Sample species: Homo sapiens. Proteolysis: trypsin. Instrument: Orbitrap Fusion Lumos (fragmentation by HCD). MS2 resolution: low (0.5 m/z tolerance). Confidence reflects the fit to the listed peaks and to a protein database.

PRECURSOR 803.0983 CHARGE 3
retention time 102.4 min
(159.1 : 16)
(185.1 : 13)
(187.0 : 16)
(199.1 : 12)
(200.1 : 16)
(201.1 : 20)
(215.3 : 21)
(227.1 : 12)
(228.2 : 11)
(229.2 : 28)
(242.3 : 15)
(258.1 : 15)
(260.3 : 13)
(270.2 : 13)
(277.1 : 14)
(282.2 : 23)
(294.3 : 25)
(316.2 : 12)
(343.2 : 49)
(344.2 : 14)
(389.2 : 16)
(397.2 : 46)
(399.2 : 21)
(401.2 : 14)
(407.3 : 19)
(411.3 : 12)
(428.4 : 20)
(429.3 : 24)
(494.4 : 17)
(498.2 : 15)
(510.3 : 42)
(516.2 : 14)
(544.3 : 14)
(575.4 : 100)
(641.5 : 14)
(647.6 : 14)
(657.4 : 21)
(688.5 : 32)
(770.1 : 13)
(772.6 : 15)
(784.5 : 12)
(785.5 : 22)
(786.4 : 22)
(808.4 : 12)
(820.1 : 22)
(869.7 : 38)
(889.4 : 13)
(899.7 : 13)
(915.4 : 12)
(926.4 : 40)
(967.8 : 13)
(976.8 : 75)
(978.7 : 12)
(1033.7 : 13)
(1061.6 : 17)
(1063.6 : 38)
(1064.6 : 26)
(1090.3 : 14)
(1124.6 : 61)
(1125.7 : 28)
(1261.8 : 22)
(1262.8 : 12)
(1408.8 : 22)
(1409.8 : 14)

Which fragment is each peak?
m/z 976.8: y16²⁺
m/z 1124.6: y9
m/z 343.2: b3
m/z 926.4: y15²⁺
m/z 869.7: y14²⁺
m/z 229.2: b2
m/z 1125.7: y9 iso1
m/z 1261.8: y10
m/z 1408.8: y11
m/z 820.1: y13²⁺
m/z 428.4: a4
m/z 201.1: a2
m/z 407.3: y3
m/z 494.4: y4
m/z 242.3: y2-H2O
m/z 1409.8: y11 iso1
m/z 1090.3: y18²⁺
m/z 967.8: y16-H2O²⁺
m/z 260.3: y2
m/z 1262.8: y10 iso1

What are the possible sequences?
- LDNITLVMVFHPQYLESFLK: near certain, 99%

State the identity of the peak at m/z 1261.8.
Peak at m/z 1261.8, assigned y10: the last 10 residues (HPQYLESFLK), charge 1+.

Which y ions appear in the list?
y2, y3, y4, y9, y10, y11, y13, y14, y15, y16 and y18.